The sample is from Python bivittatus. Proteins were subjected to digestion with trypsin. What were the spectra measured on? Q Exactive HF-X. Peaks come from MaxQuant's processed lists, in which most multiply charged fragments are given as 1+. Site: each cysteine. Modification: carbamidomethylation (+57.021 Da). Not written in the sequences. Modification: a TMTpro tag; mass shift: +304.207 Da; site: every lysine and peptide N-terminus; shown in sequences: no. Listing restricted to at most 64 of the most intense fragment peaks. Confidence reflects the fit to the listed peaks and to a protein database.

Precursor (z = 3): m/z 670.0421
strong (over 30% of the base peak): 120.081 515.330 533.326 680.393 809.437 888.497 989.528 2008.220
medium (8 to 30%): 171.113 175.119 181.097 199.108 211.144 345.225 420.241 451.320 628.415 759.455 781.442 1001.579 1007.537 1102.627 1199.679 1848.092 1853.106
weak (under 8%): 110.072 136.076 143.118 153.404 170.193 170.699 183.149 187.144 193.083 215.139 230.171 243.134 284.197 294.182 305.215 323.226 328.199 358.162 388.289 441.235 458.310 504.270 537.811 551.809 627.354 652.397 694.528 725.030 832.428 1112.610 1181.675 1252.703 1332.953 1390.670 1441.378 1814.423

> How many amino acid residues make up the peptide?
It has 15 residues.

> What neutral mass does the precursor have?
2007.104 Da, calculated as (m/z − 1.00728) × 3.

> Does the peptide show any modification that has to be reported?
No, none to report.

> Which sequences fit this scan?
1. DLFEPTIEMLGLGIR [almost certain]

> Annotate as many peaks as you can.
120.081 (immonium F), 143.118 (int LG-28), 171.113 (int LG), 175.119 (y1), 181.097 (int PT-18), 187.144 (int TI-28), 199.108 (int PT), 215.139 (int TI), 243.134 (int IE), 284.197 (int LGL), 305.215 (tag ion), 328.199 (y3-17), 345.225 (y3), 420.241 (b1), 441.235 (int EPTI), 458.310 (y4), 515.330 (y5), 533.326 (b2), 628.415 (y6), 652.397 (a3), 680.393 (b3), 759.455 (y7), 781.442 (a4), 809.437 (b4), 888.497 (y8), 989.528 (b6-18), 1001.579 (y9), 1007.537 (b6), 1102.627 (y10), 1181.675 (y11-18), 1199.679 (y11)